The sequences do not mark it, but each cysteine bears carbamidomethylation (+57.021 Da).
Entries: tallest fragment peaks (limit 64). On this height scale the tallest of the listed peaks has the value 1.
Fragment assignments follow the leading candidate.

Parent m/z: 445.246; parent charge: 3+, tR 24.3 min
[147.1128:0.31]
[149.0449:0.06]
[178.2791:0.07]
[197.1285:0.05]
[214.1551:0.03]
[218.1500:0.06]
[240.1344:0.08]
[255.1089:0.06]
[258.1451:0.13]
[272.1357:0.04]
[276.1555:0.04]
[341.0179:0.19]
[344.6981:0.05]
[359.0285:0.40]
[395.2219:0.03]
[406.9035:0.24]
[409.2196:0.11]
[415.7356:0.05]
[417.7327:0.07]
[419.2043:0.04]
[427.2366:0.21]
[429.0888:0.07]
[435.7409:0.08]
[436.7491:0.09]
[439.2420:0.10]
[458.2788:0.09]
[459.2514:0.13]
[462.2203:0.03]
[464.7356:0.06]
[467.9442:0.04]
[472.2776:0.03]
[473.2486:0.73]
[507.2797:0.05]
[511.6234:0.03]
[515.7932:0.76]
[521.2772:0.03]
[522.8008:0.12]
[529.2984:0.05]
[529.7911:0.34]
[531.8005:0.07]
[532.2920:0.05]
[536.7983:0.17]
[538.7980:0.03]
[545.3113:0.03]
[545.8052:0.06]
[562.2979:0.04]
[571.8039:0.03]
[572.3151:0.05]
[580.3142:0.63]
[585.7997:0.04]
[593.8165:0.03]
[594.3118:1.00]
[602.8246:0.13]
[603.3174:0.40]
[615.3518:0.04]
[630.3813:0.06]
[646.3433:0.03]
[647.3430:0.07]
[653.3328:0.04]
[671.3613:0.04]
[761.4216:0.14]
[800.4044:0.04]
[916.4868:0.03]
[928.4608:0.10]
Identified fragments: 147.1128 -> y(1) +K; 276.1555 -> y(2) +E; 646.3433 -> y(5) +EQI; 531.8005 -> y(8)++ +FLR; 406.9035 -> y(9)+++ +R; 272.1357 -> b(2) +DR; 419.2043 -> b(3) +F; 532.2920 -> b(4) +L; 344.6981 -> b(5)++ +R; 409.2196 -> b(6)++ +E; 473.2486 -> b(7)++ +Q; 529.7911 -> b(8)++ +I; 594.3118 -> b(9)++ +E; 258.1451 -> y(2)-H2O; 522.8008 -> y(8)-H2O++; 255.1089 -> b(2)-NH3; 671.3613 -> b(5)-NH3; 800.4044 -> b(6)-NH3; 928.4608 -> b(7)-NH3; 464.7356 -> b(7)-NH3++; 521.2772 -> b(8)-NH3++; 585.7997 -> b(9)-NH3++; 439.2420 -> prec-H2O+++
Proposed peptide: DRFLREQIEK, very high
Mods: none
Elemental formula: C58H96N18O18
Matched intensity: 44%
Bond coverage: 9 of 9
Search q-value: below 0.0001
Protein match: La-related protein 7 (LARP7, Q4G0J3)
Residues: 54-63
Species: Homo sapiens
Measured neutral mass: 1332.716 Da

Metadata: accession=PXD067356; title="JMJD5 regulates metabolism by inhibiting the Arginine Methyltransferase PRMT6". The study covers Homo sapiens and Mus musculus. Digestion was done with trypsin. Mass spectrometer Orbitrap Fusion Lumos, fragmentation HCD.